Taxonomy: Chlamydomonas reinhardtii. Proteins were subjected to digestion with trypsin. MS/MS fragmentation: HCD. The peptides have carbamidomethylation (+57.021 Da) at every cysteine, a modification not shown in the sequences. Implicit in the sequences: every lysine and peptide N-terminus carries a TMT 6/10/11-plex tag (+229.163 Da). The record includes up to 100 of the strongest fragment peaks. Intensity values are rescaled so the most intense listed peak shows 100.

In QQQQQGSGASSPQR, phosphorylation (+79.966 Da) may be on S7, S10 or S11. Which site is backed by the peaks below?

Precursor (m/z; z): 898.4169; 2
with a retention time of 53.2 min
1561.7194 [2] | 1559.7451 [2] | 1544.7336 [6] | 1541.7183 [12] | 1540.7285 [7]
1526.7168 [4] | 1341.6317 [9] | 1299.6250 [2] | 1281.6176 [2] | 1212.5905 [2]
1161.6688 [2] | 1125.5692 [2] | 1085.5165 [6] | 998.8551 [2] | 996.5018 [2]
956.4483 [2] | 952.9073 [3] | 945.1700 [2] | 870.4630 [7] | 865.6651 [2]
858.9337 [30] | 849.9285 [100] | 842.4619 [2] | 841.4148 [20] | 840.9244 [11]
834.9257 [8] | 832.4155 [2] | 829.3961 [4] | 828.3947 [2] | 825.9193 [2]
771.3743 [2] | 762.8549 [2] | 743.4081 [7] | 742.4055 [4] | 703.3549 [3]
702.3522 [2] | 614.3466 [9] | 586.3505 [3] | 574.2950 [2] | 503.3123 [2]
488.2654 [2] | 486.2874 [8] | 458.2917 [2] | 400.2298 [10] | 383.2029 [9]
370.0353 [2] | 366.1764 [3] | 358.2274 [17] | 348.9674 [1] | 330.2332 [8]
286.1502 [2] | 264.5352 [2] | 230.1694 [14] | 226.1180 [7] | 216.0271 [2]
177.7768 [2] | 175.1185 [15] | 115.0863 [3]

When tested against y5 at 574.2950 and y7 at 702.3522, the placement at S7 holds and the placement at S10 does not. There is a fit between y5 at 574.2950 and y7 at 702.3522 and S7, and none between y5 at 574.2950 and y7 at 702.3522 and S11. The site is S7: QQQQQGS[+79.9663]GASSPQR.

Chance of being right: 0.99
Explained peaks:
y1 175.1185
y3 400.2298
y5 574.2950
y7 702.3522
b1 358.2274
b2 486.2874
b3 614.3466
b4 742.4055
b5 870.4630
y2-NH3 286.1502
y3-NH3 383.2029
y8-H3PO4 771.3743
y9-H3PO4 828.3947
y10-H3PO4 956.4483
b7-H3PO4 996.5018
a1 330.2332
a2 458.2917
a3 586.3505
whole tag 230.1694